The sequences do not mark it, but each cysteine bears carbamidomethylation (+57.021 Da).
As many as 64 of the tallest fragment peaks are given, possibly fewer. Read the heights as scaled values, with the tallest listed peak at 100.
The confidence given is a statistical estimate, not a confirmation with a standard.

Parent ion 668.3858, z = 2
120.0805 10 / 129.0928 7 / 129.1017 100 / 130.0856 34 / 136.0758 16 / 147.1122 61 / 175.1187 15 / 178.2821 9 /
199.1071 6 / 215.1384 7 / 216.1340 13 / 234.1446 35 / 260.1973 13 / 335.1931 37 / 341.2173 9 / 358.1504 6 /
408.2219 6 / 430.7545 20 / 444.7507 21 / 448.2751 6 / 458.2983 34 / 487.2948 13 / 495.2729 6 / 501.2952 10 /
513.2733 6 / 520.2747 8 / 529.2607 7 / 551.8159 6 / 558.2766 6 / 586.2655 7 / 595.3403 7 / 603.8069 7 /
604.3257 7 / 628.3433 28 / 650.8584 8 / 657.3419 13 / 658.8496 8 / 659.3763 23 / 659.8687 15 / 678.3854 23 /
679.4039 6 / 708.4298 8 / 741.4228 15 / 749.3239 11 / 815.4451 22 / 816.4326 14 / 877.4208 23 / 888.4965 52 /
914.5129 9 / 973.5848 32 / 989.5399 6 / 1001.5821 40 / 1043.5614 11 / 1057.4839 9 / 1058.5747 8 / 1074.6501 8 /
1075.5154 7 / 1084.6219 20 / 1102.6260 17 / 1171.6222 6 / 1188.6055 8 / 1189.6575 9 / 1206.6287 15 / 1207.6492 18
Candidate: VKREDIFITSK
Confidence: tentative, 50%
Other candidates: VKREDLFITSK (tentative, 50%)
Peaks accounted for (top candidate): 120.0805 -> F immonium, 129.1017 -> y1-H2O, 130.0856 -> y1-NH3, 147.1122 -> y1, 215.1384 -> internal-IT, 216.1340 -> y2-H2O, 234.1446 -> y2, 335.1931 -> y3, 444.7507 -> b7++, 448.2751 -> y4, 501.2952 -> b8++, 551.8159 -> b9++, 595.3403 -> y5, 628.3433 -> b5, 659.3763 -> precursor-H2O++, 659.8687 -> precursor-NH3++, 708.4298 -> y6, 741.4228 -> b6, 888.4965 -> b7, 973.5848 -> a8, 1001.5821 -> b8, 1084.6219 -> b9-H2O, 1102.6260 -> b9, 1189.6575 -> b10

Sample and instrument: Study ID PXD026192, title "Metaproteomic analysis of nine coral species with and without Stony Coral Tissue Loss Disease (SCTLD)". Sample conditions: organism: Meandrina meandrites; material: coral nubbin (tissue with skeleton). Digestion: trypsin. Spectrometer: Orbitrap Fusion Lumos.